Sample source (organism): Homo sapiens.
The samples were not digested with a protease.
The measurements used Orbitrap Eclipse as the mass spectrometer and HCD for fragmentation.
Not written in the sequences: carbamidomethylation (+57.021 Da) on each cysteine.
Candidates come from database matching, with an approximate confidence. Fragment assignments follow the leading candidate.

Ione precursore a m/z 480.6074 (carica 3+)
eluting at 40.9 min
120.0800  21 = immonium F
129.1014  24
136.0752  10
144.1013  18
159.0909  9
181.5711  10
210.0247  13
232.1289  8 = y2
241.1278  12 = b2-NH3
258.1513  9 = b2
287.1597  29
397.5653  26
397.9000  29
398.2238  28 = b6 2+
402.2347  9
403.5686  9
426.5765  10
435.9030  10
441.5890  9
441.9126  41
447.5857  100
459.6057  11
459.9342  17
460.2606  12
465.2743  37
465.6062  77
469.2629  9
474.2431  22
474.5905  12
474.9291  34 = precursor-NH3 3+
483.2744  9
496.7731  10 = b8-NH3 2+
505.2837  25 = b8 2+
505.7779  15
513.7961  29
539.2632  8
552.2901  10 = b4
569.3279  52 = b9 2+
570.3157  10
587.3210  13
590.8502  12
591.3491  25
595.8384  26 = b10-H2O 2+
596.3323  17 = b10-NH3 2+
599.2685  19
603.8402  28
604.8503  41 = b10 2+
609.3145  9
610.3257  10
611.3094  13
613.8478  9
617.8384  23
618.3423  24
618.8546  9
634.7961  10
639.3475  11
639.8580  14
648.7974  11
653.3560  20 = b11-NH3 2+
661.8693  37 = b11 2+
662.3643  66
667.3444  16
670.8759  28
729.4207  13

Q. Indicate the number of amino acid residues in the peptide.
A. The peptide is 12 residues long.

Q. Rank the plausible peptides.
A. TRFFSRITKANV (high)

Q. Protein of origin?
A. Mesothelin (MSLN, Q13421), residues 138 to 149.

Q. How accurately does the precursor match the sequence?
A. With a calculated m/z of 480.6088, the error comes to -2.9 ppm.

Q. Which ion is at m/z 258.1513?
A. The ion at m/z 258.1513 is b2, corresponding to the first 2 residues (TR), charge 1+.

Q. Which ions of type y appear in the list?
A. y2.